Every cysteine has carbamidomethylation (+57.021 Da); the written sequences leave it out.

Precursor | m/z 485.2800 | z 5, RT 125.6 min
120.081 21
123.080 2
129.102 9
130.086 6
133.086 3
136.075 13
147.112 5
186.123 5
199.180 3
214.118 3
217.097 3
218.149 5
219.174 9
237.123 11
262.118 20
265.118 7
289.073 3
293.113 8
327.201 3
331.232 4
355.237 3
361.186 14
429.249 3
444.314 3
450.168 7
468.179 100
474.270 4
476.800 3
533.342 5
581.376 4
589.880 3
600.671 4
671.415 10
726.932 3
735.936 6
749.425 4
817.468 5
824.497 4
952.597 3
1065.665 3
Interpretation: FNVLLTTYEYIIKDKHILAK (confidence 99%)
PTMs: none | Calculated mass: 2421.3672 Da | Precursor error: -1.5 ppm | Matched intensity: 58% | Bonds covered: 16 of 19
Fragment assignments:
  120.08 immonium F
  262.12 b2
  361.19 b3
  136.08 immonium Y
  237.12 TY-CO internal
  671.42 y11++
  129.10 y1-H2O
  293.11 YE internal
  265.12 TY internal
  735.94 y12++
  130.09 y1-NH3
  186.12 NV-CO internal
  147.11 y1
  533.34 y9++
  218.15 y2
  817.47 y13++
  474.27 b4
  824.50 y7
  331.23 y3
  581.38 y5
  952.60 y8
  589.88 y10++
  214.12 NV internal
  444.31 y4
  1065.67 y9
  476.80 y8++
  355.24 y6++
  726.93 y12-H2O++
  327.20 NVL internal

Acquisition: Biological source: Homo sapiens. The sample: run type: fraction series; strain: HEK293; material: cells; dose: 1 mg peptide; fraction: 06. Enzyme: trypsin. Ions fragmented via HCD.